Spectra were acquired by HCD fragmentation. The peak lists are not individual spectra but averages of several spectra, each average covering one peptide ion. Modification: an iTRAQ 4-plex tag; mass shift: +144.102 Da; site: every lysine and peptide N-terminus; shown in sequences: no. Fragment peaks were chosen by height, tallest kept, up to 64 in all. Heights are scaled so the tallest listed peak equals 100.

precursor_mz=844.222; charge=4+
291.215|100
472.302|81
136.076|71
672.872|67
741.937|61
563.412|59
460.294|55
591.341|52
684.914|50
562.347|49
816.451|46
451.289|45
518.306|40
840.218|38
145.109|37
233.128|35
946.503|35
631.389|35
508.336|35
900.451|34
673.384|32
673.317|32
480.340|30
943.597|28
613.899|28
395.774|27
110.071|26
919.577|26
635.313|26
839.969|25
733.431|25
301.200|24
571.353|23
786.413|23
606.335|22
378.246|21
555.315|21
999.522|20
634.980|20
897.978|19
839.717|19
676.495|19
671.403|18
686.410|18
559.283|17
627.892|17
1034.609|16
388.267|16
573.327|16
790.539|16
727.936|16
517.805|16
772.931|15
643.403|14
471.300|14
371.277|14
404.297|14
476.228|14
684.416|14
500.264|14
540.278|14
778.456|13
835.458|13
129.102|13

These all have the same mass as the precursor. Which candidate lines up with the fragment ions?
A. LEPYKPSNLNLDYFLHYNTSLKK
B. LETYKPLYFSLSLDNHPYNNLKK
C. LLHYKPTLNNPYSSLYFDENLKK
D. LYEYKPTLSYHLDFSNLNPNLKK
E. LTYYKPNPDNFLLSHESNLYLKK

LLHYKPTLNNPYSSLYFDENLKK (C). Count the b and y ions that match: 7 for A, 5 for B, 24 for C, 5 for D and 3 for E.

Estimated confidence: 99%
Marked peaks: 110.071 is immonium H; 136.076 is immonium Y; 145.109 is cleaved tag; 291.215 is y1; 371.277 is b2; 395.774 is y4^2; 451.289 is y5-H2O^2; 460.294 is y5^2; 471.300 is int(KPT); 472.302 is b5^2; 480.340 is a3; 508.336 is b3; 517.805 is y6^2; 540.278 is int(PTLNN); 562.347 is b7-H2O^2; 563.412 is y2; 571.353 is b7^2; 573.327 is int(HYK); 591.341 is y7^2; 627.892 is b8^2; 643.403 is a4; 671.403 is b4; 672.872 is y8^2; 673.384 is y8^2 isotope; 676.495 is y3; 684.914 is b9^2; 686.410 is int(LHYK); 733.431 is b10-NH3^2; 741.937 is b10^2; 772.931 is y10^2; 790.539 is y4; 816.451 is y11^2; 839.717 is prec-H2O^4; 839.969 is prec-NH3^4; 840.218 is prec-NH3^4 isotope; 897.978 is y12^2; 919.577 is y5; 943.597 is b5; 946.503 is y13^2; 1034.609 is y6